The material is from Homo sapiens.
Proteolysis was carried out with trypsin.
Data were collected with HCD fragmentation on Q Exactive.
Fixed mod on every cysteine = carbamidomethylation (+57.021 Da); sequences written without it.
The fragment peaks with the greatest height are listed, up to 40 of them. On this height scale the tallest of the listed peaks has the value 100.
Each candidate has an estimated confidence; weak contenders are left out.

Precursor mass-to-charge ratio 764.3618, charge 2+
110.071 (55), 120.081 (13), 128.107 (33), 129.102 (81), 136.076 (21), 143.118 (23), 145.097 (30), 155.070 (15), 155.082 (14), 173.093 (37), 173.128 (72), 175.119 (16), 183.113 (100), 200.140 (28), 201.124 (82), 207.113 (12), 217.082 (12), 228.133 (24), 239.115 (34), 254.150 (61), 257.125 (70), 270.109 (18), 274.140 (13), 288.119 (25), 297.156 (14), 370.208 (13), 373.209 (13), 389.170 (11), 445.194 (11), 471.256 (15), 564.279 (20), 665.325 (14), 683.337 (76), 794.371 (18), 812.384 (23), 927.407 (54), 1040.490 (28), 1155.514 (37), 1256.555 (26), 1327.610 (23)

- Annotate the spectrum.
  imm H at 110.071 | internal TA-28 at 145.097 | internal TA-18 at 155.082 | internal TA at 173.093 | a2 at 173.128 | b2-18 at 183.113 | b2 at 201.124 | internal TD at 217.082 | y2-18 at 239.115 | b3-18 at 254.150 | y2 at 257.125 | internal ATD-18 at 270.109 | internal TAT at 274.140 | internal ATD at 288.119 | y3 at 370.208 | b4 at 373.209 | internal TATD at 389.170 | internal TDLD at 445.194 | y4 at 471.256 | internal PDTLH at 564.279 | y6-18 at 665.325 | y6 at 683.337 | y7-18 at 794.371 | y7 at 812.384 | y8 at 927.407 | y9 at 1040.490 | y10 at 1155.514 | y11 at 1256.555 | y12 at 1327.610

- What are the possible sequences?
  VTATDLDEPDTLHT
Posterior probability: 0.99

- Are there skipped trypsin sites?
  No site was missed.

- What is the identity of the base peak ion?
  The ion observed at m/z 183.113 is b2-18. It represents the first 2 residues (VT), charge 1+ after loss of water.

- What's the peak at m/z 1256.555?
  m/z 1256.555: y11, the last 11 residues (TDLDEPDTLHT), charge 1+.

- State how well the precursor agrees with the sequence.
  m/z (calc) = 764.3623; error = -0.6 ppm.